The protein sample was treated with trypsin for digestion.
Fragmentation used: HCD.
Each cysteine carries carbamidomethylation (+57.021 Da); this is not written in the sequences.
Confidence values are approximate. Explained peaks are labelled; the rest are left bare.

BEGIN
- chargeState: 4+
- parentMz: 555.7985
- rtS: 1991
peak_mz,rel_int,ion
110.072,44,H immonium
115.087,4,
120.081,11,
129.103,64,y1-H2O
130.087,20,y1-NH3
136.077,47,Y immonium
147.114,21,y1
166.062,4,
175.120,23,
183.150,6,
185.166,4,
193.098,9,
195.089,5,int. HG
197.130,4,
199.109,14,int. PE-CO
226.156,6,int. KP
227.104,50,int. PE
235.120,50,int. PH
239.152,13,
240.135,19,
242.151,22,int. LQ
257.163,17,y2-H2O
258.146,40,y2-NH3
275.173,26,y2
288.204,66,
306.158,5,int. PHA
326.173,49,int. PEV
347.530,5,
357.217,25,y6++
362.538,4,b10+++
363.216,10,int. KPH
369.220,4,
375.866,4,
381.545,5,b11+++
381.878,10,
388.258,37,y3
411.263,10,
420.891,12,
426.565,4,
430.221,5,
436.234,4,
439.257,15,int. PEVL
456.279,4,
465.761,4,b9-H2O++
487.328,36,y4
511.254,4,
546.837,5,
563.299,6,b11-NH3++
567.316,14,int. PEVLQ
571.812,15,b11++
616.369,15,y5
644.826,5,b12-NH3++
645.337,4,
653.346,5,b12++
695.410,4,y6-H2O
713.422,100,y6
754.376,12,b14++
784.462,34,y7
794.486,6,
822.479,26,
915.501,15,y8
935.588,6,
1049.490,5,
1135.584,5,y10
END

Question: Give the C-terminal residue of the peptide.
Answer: The residue is lysine (K).

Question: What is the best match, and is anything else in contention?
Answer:
1. (+42.01)-KKPHASVGTHGYMAPEVLQK 98%

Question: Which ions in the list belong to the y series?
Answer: y1, y2, y3, y4, y5, y6, y7, y8 and y10.

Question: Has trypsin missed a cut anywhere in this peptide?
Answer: Missed cleavages: 1; C-terminal to K1.

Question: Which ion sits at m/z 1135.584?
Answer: m/z 1135.584 is due to y10, that is, the last 10 residues (GYMAPEVLQK), charge 1+.

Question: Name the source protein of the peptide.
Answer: Beta-adrenergic receptor kinase 1 (GRK2, P25098), residues 345 to 364; number of other genes with the same peptide: 1.